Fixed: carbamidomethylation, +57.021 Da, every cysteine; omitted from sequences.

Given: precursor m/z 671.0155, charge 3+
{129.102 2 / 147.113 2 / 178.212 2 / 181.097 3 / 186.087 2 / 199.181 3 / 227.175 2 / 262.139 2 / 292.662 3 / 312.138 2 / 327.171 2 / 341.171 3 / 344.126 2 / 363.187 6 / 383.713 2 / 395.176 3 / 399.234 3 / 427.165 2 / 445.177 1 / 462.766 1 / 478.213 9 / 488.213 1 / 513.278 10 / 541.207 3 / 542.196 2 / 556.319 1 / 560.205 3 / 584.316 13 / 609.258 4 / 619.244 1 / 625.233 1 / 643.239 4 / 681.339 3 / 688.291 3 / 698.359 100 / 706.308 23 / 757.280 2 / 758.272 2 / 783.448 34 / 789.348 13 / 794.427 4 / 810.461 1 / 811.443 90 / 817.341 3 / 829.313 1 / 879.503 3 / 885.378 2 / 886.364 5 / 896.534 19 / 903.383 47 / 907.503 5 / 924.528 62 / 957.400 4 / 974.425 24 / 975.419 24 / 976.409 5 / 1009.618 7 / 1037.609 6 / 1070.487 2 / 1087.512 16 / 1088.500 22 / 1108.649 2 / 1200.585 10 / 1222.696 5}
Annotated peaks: y1 at 147.113; y2 at 262.139; y3 at 363.187; y4 at 478.213; y5 at 609.258; y6 at 706.308; y7 at 789.348; y7++ at 395.176; y8 at 903.383; y9 at 974.425; y10 at 1087.512; y11 at 1200.585; b3 at 399.234; b4 at 513.278; b5 at 584.316; b5++ at 292.662; b6 at 698.359; b7 at 811.443; b8 at 924.528; b8++ at 462.766; b9 at 1037.609; b10 at 1108.649; b11 at 1222.696; y1-H2O at 129.102; y6-H2O at 688.291; y8-H2O at 885.378; y8-NH3 at 886.364; y9-NH3 at 957.400; y10-NH3 at 1070.487; b6-NH3 at 681.339; b6-NH3++ at 341.171; b8-NH3 at 907.503; a5 at 556.319; a7 at 783.448; a8 at 896.534; a9 at 1009.618; internal T(-h2o)P at 181.097; internal NA at 186.087; internal IL-CO at 199.181; internal IL at 227.175; internal T(-h2o)PM at 312.138; internal PMD at 344.126; internal T(-h2o)PMD at 427.165; internal PMDT at 445.177; internal PMDTD at 560.205
Best hit: RIENANILIANT(-h2o)PMDTDK, about even, 45%; else RLENANILIANT(-h2o)PMDTDK, about even, 45%
These differ only by I and L, which have the same mass.
Measured neutral mass: 2010.025 Da

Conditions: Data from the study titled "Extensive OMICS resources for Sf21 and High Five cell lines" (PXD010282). The study's record names Spodoptera frugiperda and Trichoplusia ni. Experimental condition: strain: High Five; material: cells; extract: tryptic peptides, high pH reversed-phase prefractionated; method: MaxQuant Andromeda peak list, HCD FTMS. The peptides result from digestion with trypsin. Fragment peaks have been charge-reduced to 1+ wherever their charge could be determined.